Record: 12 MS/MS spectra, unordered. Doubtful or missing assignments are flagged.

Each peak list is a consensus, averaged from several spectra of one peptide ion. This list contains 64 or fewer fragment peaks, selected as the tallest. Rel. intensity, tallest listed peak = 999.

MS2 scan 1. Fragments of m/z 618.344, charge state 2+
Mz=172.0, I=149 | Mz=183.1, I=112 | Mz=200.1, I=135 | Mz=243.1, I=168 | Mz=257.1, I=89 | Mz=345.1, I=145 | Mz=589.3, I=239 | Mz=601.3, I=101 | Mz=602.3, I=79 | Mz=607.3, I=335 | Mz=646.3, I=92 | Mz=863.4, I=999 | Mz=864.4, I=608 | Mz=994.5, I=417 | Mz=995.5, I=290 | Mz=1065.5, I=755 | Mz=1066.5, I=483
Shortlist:
  AVAMFQSLAVAK	fairly high
Monoisotopic mass: 1234.6744 Da
Backbone bonds with an ion: 3 of 11
Annotation: 200.1 is y2-H2O | 345.1 is a4 | 863.4 is y8 | 864.4 is y8 isotope | 994.5 is y9 | 995.5 is y9 isotope | 1065.5 is y10 | 1066.5 is y10 isotope

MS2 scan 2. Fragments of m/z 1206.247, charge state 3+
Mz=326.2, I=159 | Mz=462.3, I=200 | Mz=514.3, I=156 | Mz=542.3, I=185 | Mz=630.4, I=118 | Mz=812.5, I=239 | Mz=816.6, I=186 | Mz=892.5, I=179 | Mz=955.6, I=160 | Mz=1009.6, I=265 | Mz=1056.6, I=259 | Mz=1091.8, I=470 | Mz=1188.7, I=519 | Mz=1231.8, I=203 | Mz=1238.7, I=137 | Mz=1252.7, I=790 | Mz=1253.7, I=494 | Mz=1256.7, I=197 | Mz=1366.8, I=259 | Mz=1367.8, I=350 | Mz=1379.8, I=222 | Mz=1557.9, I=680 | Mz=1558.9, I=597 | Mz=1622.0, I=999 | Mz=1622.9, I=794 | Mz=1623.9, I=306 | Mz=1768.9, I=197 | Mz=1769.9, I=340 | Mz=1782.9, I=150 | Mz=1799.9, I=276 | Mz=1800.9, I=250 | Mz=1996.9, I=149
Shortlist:
  EIEAVFEHTLSENEGNPVPSANPFGAM[Oxidation]ASLFAPK	fairly high
Monoisotopic mass: 3615.7192 Da
Backbone bonds with an ion: 10 of 33
Annotation: 462.3 is y4 | 514.3 is a5 | 542.3 is b5 | 955.6 is b8 | 1056.6 is b9 | 1231.8 is b23^2 | 1238.7 is b11-H2O | 1252.7 is y12 | 1253.7 is y12 isotope | 1256.7 is b11 | 1366.8 is y13 | 1367.8 is b12-H2O | 1622.0 is y16 | 1622.9 is y16 isotope | 1782.9 is b16-NH3 | 1799.9 is b16 | 1800.9 is b16 isotope

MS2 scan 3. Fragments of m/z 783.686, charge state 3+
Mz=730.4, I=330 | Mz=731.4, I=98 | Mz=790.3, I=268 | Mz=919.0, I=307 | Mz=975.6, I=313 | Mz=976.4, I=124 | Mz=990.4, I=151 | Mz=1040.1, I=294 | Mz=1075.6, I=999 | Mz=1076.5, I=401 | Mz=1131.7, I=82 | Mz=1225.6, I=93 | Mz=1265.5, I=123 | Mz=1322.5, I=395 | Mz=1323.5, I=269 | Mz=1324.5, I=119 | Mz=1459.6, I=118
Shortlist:
  AQAELVDYHGSGMSIMEMSHR	fairly high
Monoisotopic mass: 2348.0348 Da
Backbone bonds with an ion: 9 of 20
Annotation: 730.4 is y13^2 | 790.3 is y6 | 919.0 is y16^2 | 975.6 is y17^2 | 990.4 is y8 | 1040.1 is y18^2 | 1075.6 is y19^2 | 1265.5 is y11 | 1322.5 is y12 | 1323.5 is y12 isotope | 1459.6 is y13

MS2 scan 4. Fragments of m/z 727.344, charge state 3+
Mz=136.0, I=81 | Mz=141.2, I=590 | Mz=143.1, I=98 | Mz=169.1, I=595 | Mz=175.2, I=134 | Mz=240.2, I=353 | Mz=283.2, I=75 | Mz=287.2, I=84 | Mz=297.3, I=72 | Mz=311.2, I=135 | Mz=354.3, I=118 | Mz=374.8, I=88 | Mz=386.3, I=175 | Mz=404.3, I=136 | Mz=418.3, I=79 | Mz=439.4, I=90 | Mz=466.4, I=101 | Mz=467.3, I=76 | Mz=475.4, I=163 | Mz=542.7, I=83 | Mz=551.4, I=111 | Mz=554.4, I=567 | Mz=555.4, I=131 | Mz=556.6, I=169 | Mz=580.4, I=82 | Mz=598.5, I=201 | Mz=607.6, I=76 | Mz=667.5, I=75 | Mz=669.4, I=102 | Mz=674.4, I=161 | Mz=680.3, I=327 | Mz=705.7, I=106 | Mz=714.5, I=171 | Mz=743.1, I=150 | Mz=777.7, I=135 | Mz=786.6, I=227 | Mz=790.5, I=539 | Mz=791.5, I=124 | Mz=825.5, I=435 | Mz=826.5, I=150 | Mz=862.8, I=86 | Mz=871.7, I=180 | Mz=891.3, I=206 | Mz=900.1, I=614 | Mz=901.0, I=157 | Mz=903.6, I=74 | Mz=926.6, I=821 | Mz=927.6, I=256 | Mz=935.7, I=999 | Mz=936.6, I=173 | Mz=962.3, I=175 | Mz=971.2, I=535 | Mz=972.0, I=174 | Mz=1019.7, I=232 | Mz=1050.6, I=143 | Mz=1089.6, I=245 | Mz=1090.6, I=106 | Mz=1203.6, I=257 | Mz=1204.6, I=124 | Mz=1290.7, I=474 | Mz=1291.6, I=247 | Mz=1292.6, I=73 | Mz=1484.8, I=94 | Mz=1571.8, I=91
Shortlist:
  AAPAAGGISGHSNYTVGDFMTR	high
Monoisotopic mass: 2179.0117 Da
Backbone bonds with an ion: 16 of 21
Annotation: 143.1 is b2 | 175.2 is y1 | 240.2 is b3 | 283.2 is a4 | 311.2 is b4 | 354.3 is a5 | 439.4 is b6 | 554.4 is y4 | 555.4 is y4 isotope | 669.4 is y5 | 680.3 is y20^3 | 714.5 is y12^2 | 743.1 is y13^2 | 777.7 is y14-H2O^2 | 786.6 is y14^2 | 825.5 is y7 | 826.5 is y7 isotope | 871.7 is y16^2 | 900.1 is y17^2 | 926.6 is y8 | 927.6 is y8 isotope | 935.7 is y18^2 | 971.2 is y19^2 | 1019.7 is y20^2 | 1089.6 is y9 | 1090.6 is y9 isotope | 1203.6 is y10 | 1204.6 is y10 isotope | 1290.7 is y11 | 1291.6 is y11 isotope | 1484.8 is y13 | 1571.8 is y14

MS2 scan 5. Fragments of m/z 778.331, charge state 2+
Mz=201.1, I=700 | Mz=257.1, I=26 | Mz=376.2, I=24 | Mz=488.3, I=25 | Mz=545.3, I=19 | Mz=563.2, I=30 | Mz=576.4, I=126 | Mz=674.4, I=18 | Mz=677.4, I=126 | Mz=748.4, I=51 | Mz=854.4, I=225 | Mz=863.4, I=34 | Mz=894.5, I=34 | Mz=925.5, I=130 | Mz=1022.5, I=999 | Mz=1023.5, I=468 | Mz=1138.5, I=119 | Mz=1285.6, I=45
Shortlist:
  AEAFDPAYDDDAQK	fairly high
Monoisotopic mass: 1554.6474 Da
Backbone bonds with an ion: 5 of 13
Protein's organism: Zea mays
Annotation: 201.1 is b2 | 257.1 is y2-H2O | 576.4 is y5 | 854.4 is y7 | 925.5 is y8 | 1022.5 is y9 | 1023.5 is y9 isotope

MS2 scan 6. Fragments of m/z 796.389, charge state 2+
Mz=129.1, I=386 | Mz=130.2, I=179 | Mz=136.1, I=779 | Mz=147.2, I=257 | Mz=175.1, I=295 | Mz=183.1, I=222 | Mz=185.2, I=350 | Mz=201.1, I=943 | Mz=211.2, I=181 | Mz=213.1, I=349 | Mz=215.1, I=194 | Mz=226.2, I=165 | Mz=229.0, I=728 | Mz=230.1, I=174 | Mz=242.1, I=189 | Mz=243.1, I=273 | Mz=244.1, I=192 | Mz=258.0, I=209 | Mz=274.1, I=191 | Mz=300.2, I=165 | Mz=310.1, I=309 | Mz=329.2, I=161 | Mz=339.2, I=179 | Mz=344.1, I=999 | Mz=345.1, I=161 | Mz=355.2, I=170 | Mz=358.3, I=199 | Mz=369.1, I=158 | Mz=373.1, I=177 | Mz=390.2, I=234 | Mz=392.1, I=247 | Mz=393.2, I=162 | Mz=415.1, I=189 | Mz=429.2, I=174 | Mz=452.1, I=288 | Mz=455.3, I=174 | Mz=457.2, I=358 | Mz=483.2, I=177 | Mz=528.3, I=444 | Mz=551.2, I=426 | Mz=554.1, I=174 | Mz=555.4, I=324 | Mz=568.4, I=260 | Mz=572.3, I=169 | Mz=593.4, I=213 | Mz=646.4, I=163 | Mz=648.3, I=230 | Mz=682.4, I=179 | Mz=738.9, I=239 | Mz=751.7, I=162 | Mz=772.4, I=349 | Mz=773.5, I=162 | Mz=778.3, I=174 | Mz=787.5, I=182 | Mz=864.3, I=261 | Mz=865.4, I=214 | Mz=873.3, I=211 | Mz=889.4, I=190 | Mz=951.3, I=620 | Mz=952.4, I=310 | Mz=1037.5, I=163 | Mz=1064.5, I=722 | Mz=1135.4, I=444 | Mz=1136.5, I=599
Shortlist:
  DIDLALSSEEEDKK	high
Monoisotopic mass: 1590.7625 Da
Backbone bonds with an ion: 10 of 13
Annotation: 129.1 is y1-H2O | 147.2 is y1 | 201.1 is a2 | 229.0 is b2 | 344.1 is b3 | 390.2 is y3 | 429.2 is a4 | 457.2 is b4 | 528.3 is b5 | 568.4 is y10^2 | 648.3 is y5 | 682.4 is y12^2 | 738.9 is y13^2 | 787.5 is parent-H2O^2 | 864.3 is y7 | 951.3 is y8 | 952.4 is y8 isotope | 1064.5 is y9 | 1135.4 is y10

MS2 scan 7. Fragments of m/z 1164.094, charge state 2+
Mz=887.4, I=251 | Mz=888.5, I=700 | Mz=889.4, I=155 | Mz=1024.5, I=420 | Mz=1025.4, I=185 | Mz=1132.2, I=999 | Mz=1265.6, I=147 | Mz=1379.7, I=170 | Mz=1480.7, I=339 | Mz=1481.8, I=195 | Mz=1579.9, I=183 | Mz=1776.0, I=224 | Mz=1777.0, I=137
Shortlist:
  AYIGM[Oxidation]PVVTNAAVHAVVEEQGR	fairly high
Monoisotopic mass: 2326.1740 Da
Backbone bonds with an ion: 7 of 21
Annotation: 887.4 is y8 | 888.5 is y17^2 | 1024.5 is y9 | 1025.4 is y9 isotope | 1265.6 is y12 | 1379.7 is y13 | 1480.7 is y14 | 1481.8 is y14 isotope | 1579.9 is y15 | 1776.0 is y17 | 1777.0 is y17 isotope

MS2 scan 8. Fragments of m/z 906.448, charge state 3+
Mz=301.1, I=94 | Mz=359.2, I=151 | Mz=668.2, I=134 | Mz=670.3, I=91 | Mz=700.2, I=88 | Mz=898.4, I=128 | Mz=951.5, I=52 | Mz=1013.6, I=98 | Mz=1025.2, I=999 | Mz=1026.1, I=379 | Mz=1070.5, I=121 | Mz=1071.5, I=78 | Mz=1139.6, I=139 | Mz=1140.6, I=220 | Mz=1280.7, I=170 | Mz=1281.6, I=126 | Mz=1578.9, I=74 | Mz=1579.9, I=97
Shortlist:
  AAGEEPLPEEDPSN[Deamidated]PIFKPIPEPSR	low
Annotation: 301.1 is a4 | 359.2 is y3 | 668.2 is b7 | 1025.2 is y18^2 | 1070.5 is y9 | 1071.5 is y9 isotope | 1280.7 is y11 | 1281.6 is y11 isotope | 1579.9 is y14

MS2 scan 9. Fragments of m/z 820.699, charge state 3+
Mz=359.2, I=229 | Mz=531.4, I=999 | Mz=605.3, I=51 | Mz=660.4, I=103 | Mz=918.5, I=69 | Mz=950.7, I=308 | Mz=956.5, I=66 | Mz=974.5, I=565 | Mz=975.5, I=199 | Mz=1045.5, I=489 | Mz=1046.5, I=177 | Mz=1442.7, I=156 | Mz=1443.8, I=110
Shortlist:
  ADGDAMDVDKPSNVAGGEAEPGTEK	fairly high
Monoisotopic mass: 2459.0758 Da
Backbone bonds with an ion: 7 of 24
Annotation: 359.2 is b4 | 531.4 is y5 | 660.4 is y6 | 950.7 is y19^2 | 974.5 is y10 | 975.5 is y10 isotope | 1045.5 is y11 | 1046.5 is y11 isotope | 1442.7 is y15 | 1443.8 is y15 isotope

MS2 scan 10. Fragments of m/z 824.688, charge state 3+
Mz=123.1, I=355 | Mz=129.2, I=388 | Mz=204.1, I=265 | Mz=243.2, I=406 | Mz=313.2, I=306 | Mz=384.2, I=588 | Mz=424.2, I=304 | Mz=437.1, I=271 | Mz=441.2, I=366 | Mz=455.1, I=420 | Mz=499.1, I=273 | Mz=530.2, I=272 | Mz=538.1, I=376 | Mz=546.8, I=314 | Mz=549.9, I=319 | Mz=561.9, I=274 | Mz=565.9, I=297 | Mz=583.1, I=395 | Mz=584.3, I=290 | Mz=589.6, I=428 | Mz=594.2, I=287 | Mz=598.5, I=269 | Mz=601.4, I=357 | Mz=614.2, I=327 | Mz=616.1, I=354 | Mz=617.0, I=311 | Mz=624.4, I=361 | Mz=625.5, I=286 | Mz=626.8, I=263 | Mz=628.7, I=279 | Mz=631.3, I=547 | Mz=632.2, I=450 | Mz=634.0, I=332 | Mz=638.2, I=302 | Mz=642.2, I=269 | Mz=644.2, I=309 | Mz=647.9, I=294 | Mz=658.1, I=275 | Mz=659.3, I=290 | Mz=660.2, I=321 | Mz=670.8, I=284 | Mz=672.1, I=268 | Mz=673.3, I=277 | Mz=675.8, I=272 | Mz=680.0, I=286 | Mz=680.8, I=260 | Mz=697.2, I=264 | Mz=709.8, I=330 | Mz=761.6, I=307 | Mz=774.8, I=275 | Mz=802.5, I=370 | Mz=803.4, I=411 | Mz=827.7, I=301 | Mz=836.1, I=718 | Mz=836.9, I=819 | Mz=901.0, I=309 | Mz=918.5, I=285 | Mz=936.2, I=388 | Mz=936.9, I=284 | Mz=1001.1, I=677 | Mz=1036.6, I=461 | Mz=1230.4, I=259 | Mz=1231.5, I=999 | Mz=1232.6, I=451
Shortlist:
  DGGGNAEAEPTNKPSEDGN[Deamidated]GGQQGGK	medium
Annotation: 129.2 is y1-H2O | 204.1 is y2 | 243.2 is y3-H2O | 499.1 is y5-H2O | 601.4 is b7 or y18^3 | 616.1 is y13^2 | 631.3 is y7 | 672.1 is b8 | 680.8 is y14^2 | 803.4 is y9 | 836.9 is y17^2 | 901.0 is y18^2 | 918.5 is y10 | 936.2 is y19^2 | 1001.1 is y20^2 | 1036.6 is y21^2 | 1231.5 is y13 | 1232.6 is y13 isotope

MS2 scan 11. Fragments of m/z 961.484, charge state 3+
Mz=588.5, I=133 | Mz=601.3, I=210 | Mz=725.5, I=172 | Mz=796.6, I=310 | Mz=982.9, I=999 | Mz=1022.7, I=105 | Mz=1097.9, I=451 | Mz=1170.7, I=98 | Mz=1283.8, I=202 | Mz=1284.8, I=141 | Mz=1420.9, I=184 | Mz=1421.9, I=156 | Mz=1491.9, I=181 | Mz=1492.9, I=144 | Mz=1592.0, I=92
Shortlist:
  C[Carbamidomethyl]AAGGNSATEPYIVAHNFLLAHATAVAR	fairly high
Monoisotopic mass: 2881.4293 Da
Backbone bonds with an ion: 9 of 27
Annotation: 588.5 is y6 | 601.3 is b7-NH3 | 725.5 is y7 | 796.6 is y8 | 982.9 is y18^2 | 1022.7 is y10 | 1097.9 is y20^2 | 1283.8 is y12 | 1284.8 is y12 isotope | 1420.9 is y13 | 1421.9 is y13 isotope | 1491.9 is y14 | 1492.9 is y14 isotope

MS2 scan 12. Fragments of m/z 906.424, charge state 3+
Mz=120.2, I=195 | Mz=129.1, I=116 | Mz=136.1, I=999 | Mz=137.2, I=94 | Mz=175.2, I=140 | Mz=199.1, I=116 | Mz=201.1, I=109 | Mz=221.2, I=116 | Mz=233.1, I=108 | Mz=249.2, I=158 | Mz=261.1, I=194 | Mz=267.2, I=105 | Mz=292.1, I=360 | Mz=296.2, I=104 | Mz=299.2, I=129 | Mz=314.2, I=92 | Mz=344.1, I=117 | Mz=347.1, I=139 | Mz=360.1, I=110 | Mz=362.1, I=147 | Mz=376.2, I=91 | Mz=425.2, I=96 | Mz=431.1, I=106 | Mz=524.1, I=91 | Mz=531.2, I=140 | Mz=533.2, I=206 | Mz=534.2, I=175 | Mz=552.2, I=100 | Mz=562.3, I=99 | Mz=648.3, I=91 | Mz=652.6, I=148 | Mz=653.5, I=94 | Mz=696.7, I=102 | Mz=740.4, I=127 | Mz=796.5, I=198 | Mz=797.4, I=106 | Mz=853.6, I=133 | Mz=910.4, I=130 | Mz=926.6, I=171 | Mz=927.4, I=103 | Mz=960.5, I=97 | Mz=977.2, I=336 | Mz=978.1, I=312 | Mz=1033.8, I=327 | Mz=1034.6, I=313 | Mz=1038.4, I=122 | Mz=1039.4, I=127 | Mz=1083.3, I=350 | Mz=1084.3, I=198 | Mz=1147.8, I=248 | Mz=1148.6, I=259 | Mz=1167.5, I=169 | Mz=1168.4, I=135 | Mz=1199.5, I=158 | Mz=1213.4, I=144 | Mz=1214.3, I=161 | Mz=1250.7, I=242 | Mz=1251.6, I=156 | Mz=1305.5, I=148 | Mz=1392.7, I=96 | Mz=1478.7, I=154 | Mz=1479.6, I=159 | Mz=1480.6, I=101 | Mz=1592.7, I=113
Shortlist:
  AGYMEVLTFILSSHEEN[Deamidated]FDMLNR	fairly high
  AGYMEVLTFILSSHEENFDMLN[Deamidated]R	very low
Monoisotopic mass: 2716.2513 Da
Backbone bonds with an ion: 15 of 22
Annotation, taking the likeliest candidate: 120.2 is imm F | 129.1 is b2 | 136.1 is imm Y | 175.2 is y1 | 267.2 is y4^2 | 292.1 is b3 | 533.2 is y4 | 552.2 is b5 | 648.3 is y5 | 696.7 is y11^2 | 740.4 is y12^2 | 853.6 is y14^2 | 910.4 is y7 | 977.2 is y16^2 | 1033.8 is y17^2 | 1039.4 is y8 | 1083.3 is y18^2 | 1213.4 is y20^2 | 1305.5 is y10 | 1392.7 is y11 | 1479.6 is y12 | 1480.6 is y12 isotope | 1592.7 is y13

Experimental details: Sample source (organism): Zea mays. Fragmented using HCD. Fragments were measured at unit resolution, so match them within 0.5 m/z.